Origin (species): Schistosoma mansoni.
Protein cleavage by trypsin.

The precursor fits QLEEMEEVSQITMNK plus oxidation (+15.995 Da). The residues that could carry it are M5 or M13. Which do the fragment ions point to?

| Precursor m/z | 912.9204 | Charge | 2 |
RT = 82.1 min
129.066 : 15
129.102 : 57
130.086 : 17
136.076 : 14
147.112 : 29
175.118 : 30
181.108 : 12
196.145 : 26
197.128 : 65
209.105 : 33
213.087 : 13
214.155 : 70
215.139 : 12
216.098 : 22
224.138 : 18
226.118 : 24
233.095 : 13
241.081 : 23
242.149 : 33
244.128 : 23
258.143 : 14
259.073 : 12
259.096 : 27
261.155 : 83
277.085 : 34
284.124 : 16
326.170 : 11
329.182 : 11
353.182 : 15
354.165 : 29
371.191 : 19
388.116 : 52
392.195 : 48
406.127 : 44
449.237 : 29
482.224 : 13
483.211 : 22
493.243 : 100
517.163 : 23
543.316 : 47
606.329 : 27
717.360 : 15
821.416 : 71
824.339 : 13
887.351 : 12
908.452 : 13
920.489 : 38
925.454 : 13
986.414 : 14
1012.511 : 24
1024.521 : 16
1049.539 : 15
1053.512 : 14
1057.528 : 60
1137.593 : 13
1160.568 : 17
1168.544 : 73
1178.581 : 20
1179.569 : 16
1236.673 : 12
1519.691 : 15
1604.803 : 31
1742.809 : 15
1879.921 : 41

The position is M5, as in QLEEM(ox)EEVSQITMNK. With the modification on M5 there is a fit to y3 at 392.195, y4 at 493.243 and y7 at 821.416; with it on M13 there is not.

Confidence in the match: 99%
Peak assignments: 147.11 -> y1, 261.16 -> y2, 392.20 -> y3, 493.24 -> y4, 606.33 -> y5, 821.42 -> y7, 920.49 -> y8, 242.15 -> b2, 371.19 -> b3, 129.10 -> y1-H2O, 130.09 -> y1-NH3, 244.13 -> y2-NH3, 717.36 -> y6-NH3, 1160.57 -> y10-H2O, 1519.69 -> y13-CH4SO, 224.14 -> b2-H2O, 353.18 -> b3-H2O, 354.17 -> b3-NH3, 482.22 -> b4-H2O, 483.21 -> b4-NH3, 887.35 -> b7-H2O, 986.41 -> b8-H2O, 214.16 -> a2, 197.13 -> int(IT-H2O), 215.14 -> int(IT), 216.10 -> int(SQ), 233.10 -> int(TM), 259.07 -> int(EM(ox)-H2O), 277.09 -> int(EM(ox)), 329.18 -> int(SQI), 388.12 -> int(EEM(ox)-H2O), 406.13 -> int(EEM(ox))